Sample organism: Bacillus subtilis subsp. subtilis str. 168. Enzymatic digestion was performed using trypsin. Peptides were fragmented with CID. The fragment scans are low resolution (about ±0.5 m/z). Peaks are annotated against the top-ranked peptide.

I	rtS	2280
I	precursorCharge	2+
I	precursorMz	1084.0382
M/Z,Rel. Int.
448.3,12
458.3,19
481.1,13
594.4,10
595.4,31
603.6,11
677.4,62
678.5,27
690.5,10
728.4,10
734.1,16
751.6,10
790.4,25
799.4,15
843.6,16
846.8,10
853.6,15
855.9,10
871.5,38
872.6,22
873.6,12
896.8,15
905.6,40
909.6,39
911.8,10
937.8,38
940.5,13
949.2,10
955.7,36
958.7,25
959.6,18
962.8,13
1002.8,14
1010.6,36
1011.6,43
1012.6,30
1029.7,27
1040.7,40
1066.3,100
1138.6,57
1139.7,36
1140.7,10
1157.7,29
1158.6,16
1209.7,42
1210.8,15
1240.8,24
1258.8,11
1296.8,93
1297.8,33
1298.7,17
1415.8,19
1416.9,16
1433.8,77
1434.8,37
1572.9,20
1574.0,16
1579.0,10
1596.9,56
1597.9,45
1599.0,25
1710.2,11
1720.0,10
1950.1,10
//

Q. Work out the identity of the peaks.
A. 448.3: y4; 458.3: b5; 595.4: y5; 751.6: y7; 843.6: a8; 853.6: b8-H2O; 855.9: y17²⁺; 871.5: b8; 872.6: b8 13C; 909.6: y9; 940.5: b9-H2O; 958.7: b9; 959.6: b9 13C; 962.8: y19²⁺; 1010.6: y10; 1011.6: b10-H2O; 1012.6: b10-H2O 13C; 1029.7: b10; 1040.7: y21²⁺; 1138.6: y12; 1139.7: y12 13C; 1157.7: b12; 1158.6: b12 13C; 1209.7: y13; 1210.8: y13 13C; 1240.8: b13-H2O; 1258.8: b13; 1296.8: y14; 1297.8: y14 13C; 1415.8: y15-H2O; 1433.8: y15; 1434.8: y15 13C; 1572.9: b17; 1574.0: b17 13C; 1596.9: y16; 1597.9: y16 13C; 1720.0: b18; 1950.1: b20

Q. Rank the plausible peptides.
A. SGVDVIYHSAGATGTGVFTEAK (prob. 0.99)